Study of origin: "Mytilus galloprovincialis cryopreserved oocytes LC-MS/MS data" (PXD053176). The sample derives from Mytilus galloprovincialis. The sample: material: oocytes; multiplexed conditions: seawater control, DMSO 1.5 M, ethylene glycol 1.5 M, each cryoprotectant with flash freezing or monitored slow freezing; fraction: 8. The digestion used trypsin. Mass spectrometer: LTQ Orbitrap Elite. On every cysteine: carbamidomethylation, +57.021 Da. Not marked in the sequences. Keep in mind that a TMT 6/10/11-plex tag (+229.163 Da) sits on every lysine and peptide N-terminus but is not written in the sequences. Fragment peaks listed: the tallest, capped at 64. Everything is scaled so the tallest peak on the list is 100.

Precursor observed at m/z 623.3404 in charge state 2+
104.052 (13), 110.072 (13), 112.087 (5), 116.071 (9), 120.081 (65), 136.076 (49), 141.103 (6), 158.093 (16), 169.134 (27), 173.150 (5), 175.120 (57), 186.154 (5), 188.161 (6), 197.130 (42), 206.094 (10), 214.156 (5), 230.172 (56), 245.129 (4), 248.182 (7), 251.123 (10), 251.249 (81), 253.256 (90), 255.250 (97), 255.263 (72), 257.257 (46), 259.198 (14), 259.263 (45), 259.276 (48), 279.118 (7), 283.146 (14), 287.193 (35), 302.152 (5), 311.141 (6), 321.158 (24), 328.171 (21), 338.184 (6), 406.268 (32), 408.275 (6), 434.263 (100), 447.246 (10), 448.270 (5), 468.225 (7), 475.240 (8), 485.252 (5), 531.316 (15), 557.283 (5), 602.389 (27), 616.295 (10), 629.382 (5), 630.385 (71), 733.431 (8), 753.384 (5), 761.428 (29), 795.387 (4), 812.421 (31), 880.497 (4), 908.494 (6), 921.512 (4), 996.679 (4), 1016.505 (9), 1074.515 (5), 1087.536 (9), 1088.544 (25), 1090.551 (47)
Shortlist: {"GFPVMFYR": "firm, 99%"}
PTMs: only the fixed ones
Formula: C58[13C]4H89N12[15N]O12S
Calculated mass: 1244.6579 Da
Intensity explained: 47%
Backbone bonds with an ion: 7 of 7
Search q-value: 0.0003
Residues whose order the peaks leave open: none
Peak labels: imm(M) 104.05 | imm(R-NH3) 112.09 | imm(F) 120.08 | imm(Y) 136.08 | y1-NH3 158.09 | y1 175.12 | whole tag 230.17 | a1 259.20 | b1 287.19 | y2-NH3 321.16 | internal PVM 328.17 | y2 338.18 | a2 406.27 | b2 434.26 | y3-NH3 468.23 | internal FPVM 475.24 | y3 485.25 | b3 531.32 | a4 602.39 | y4 616.30 | b4 630.39 | a5 733.43 | b5 761.43 | y6-NH3 795.39 | y6 812.42 | a6 880.50 | b6 908.49